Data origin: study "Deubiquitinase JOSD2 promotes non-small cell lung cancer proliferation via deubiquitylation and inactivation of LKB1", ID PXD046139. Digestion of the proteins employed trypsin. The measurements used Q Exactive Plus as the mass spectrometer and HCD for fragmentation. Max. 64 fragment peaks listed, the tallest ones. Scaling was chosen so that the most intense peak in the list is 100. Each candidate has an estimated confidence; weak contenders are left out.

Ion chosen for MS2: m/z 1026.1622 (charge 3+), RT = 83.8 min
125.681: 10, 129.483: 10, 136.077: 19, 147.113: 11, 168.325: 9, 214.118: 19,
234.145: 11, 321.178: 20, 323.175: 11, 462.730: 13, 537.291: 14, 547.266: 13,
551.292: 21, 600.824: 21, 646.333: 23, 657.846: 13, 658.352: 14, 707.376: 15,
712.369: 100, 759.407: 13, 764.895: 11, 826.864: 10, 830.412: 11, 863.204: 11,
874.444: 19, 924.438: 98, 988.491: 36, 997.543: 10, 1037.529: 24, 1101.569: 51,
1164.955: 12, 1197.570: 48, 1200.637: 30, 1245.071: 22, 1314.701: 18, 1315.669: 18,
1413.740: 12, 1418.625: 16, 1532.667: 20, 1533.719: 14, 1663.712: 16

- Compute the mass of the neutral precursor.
  In daltons, 3075.465, from (m/z − 1.00728) × 3.

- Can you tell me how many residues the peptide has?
  26 residues in total.

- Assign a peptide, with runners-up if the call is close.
  1. VFHYVLDNLVNVMN(deam)GYC(cam)LPDPFFSSK [0.90]

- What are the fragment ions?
  136.08 [immonium Y], 147.11 [y1], 214.12 [internal VN], 234.15 [y2], 321.18 [y3], 462.73 [y8(2+)], 547.27 [b4], 551.29 [b9(2+)], 600.82 [b10(2+)], 646.33 [b5], 657.85 [b11(2+)], 658.35 [b11(2+) 13C], 707.38 [b12(2+)], 712.37 [y6], 759.41 [b6], 830.41 [b14(2+)], 874.44 [b7], 924.44 [y8], 988.49 [b8], 1037.53 [y9], 1101.57 [b9], 1197.57 [y10], 1200.64 [b10], 1314.70 [b11], 1413.74 [b12], 1532.67 [y13], 1663.71 [y14]

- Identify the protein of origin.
  Acetyl-CoA carboxylase 1 (ACACA, Q13085), residues 852 to 877.

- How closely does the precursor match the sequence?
  Error +4.5 ppm vs. calculated m/z 1026.1576.

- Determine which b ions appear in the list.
  b4, b5, b6, b7, b8, b9, b10, b11, b12 and b14.